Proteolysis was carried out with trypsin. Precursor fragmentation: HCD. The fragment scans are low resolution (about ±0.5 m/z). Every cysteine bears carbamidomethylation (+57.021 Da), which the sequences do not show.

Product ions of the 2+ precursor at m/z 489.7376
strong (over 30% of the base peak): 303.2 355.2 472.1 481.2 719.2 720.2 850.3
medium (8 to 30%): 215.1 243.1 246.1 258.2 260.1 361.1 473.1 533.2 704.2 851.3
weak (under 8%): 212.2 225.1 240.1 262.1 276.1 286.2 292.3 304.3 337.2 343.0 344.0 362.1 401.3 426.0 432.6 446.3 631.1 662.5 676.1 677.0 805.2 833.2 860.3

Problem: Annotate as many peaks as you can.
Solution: 243.1 b2-17, 258.2 y4-18^2, 260.1 b2, 286.2 y2-17, 303.2 y2, 446.3 b4, 533.2 y4, 676.1 b6, 719.2 y6, 720.2 y6 M+1, 833.2 y7-17, 850.3 y7, 851.3 y7 M+1

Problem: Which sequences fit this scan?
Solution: KMGETEQR
Confidence: very strong, 99%

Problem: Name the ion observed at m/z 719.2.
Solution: Ion y6 is the peak at m/z 719.2: the last 6 residues (GETEQR), charge 1+.

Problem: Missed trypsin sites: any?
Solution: Missed after K1; count 1.

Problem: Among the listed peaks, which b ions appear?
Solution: b2, b4 and b6.

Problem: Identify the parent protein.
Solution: Uncharacterized protein YdfG (ydfG, P96684), residues 61 to 68.